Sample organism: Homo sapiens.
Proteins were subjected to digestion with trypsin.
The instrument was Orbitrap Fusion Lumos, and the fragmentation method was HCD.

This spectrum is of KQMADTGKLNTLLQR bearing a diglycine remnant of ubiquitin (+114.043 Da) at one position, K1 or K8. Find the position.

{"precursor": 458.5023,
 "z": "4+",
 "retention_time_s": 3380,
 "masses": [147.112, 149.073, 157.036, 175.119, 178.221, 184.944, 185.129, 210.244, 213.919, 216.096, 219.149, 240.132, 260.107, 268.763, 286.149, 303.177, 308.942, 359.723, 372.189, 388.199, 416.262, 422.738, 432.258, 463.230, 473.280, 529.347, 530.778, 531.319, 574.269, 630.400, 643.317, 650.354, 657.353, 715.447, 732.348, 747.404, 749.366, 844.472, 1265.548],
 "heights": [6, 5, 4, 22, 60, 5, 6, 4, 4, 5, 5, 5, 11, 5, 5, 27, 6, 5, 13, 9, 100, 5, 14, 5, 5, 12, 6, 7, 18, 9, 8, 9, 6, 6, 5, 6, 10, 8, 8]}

A fit to b3 at 388.199, b5 at 574.269 and b7 at 732.348 is obtained with K8 and not with K1. KQMADTGK(+114.04)LNTLLQR, with K8 as the site.

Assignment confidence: 99%
Identified fragments: 416.26 -> y3, 303.18 -> y2, 175.12 -> y1, 574.27 -> b5, 529.35 -> y4, 260.11 -> int QM, 388.20 -> b3, 630.40 -> y5, 643.32 -> b11-NH3^2, 286.15 -> y2-NH3, 732.35 -> b7, 240.13 -> b2-NH3